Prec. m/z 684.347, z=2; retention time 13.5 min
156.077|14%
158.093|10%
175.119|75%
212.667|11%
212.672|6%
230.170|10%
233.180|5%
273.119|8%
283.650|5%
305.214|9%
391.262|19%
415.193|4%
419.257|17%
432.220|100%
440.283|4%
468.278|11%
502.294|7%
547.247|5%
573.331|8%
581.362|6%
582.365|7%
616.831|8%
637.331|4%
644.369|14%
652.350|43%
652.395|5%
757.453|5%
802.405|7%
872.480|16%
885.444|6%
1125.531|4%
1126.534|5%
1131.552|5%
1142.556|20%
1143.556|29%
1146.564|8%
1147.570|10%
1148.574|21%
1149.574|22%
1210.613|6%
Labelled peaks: 432.22 y4+, 175.12 y1+, 652.35 parent-CH4SO++, 391.26 a1+, 419.26 b1+, 872.48 b6-CH4SO+, 644.37 b4-CH4SO+, 158.09 y1-NH3+, 305.21 whole tag, 273.12 y2-NH3+, 573.33 b3-CH4SO+, 502.29 b2-CH4SO+, 802.41 y8+, 885.44 y9-CH4SO+, 547.25 y5+, 757.45 b5-CH4SO+, 637.33 b3+, 415.19 y4-NH3+
Leading candidate: [TMTpro]-NM[Oxidation]AALDAADR - 99%
PTMs: a TMTpro tag on the N-terminus and oxidation on M2
Molecular formula: C49[13C]7H95N15[15N]2O20S
Monoisotopic mass: 1366.6836 Da
Bonds covered: 6 of 9
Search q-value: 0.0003
Measured neutral mass: 1366.679 Da
Order taken from the database: A4-L5, A7-D9

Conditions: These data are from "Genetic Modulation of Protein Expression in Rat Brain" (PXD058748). This one is from Rattus norvegicus. Sample details: material: whole brain. Protein digestion was performed with trypsin. Setup: Orbitrap Fusion, HCD.